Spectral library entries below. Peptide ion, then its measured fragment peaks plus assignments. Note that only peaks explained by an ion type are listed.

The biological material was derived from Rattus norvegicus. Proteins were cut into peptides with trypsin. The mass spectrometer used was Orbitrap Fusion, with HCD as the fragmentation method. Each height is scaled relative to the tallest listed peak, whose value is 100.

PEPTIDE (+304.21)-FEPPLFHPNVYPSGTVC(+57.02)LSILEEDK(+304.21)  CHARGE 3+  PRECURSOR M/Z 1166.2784
120.081	17	imm F
212.103	43	int. PN
235.119	12	int. HP
305.214	24	intact tag
311.171	42	int. PNV
343.161	10	int. PSGT
424.288	11	a1
451.320	83	y1
452.283	31	b1
455.265	13	int. PPLF
474.235	9	int. PNVY
553.331	10	a2
566.346	19	y2
581.325	100	b2
586.825	17	b7^2
587.326	19	b7^2+i
592.323	17	int. PPLFH
678.377	36	b3
692.372	27	b9^2
695.389	24	y3
741.907	19	b10^2
742.408	23	b10^2+i
823.437	11	b11^2
823.939	16	b11^2+i
824.435	29	y4
860.519	7	a5
888.514	32	b5
937.516	26	y5
1007.589	14	a6
1035.583	48	b6
1050.601	7	y6
1137.630	17	y7
1172.641	21	b7
1410.743	9	y9
Confidence: confident

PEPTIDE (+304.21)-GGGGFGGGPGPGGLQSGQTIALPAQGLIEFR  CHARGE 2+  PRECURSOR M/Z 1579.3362
155.081	5	int. GP
158.092	10	y1-17
175.119	26	y1
212.103	7	int. GGP
297.156	13	int. PAQ
305.160	7	y2-17
305.214	9	intact tag
322.187	50	y2
325.187	4	int. PGGL
354.177	8	int. PAQG
362.235	19	b1
370.209	4	int. AQGL
419.257	10	b2
451.230	11	y3
467.261	14	int. PAQGL
476.278	10	b3
479.261	6	int. PGPGGL
533.300	24	b4
564.313	7	y4
580.345	8	int. PAQGLI
652.373	21	a5
677.397	8	y5
680.368	26	b5
734.418	21	y6
737.389	22	b6
766.414	4	a7
794.410	25	b7
851.432	37	b8
862.478	7	y7
863.480	7	y7+i
933.513	7	y8
987.498	5	b10-18
1005.507	18	b10
1013.540	6	y9-17
1030.567	82	y9
1031.569	100	y9+i
1143.648	13	y10
1144.654	17	y10+i
1159.574	4	b12
1214.687	15	y11
1216.607	5	b13
1217.606	6	b13+i
1327.770	5	y12
1328.777	7	y12+i
1329.688	4	b14
1428.822	5	y13
1429.814	6	y13+i
Confidence: confident

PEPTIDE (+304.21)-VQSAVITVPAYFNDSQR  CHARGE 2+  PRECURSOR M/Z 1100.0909
158.092	6	y1-17
169.097	4	int. PA
175.119	30	y1
216.098	6	int. QS
286.151	5	y2-17
303.177	7	y2
305.214	45	intact tag
332.160	10	int. PAY
373.183	6	y3-17
376.288	53	a1
386.203	5	int. QSAV
390.209	95	y3
404.283	100	b1
488.209	5	y4-17
504.346	6	a2
505.236	8	y4
532.341	46	b2
591.378	7	a3
593.272	5	int. PAYFN
601.362	5	b3-18
602.252	8	y5-17
619.280	5	y5
619.373	42	b3
662.415	17	a4
672.399	14	b4-18
690.410	70	b4
708.298	9	int. PAYFND
761.483	9	a5
766.347	10	y6
789.478	67	b5
874.567	3	a6
902.562	36	b6
929.410	7	y7
985.599	25	b7-18
1003.609	19	b7
1080.474	14	y9-17
1084.667	21	b8-18
1091.576	3	prec-17^2
1097.500	91	y9
1196.567	17	y10
1297.615	32	y11
1410.699	32	y12
1509.767	17	y13
1580.804	11	y14
1667.836	12	y15
1778.872	7	y16-17
1795.896	14	y16
Confidence: confident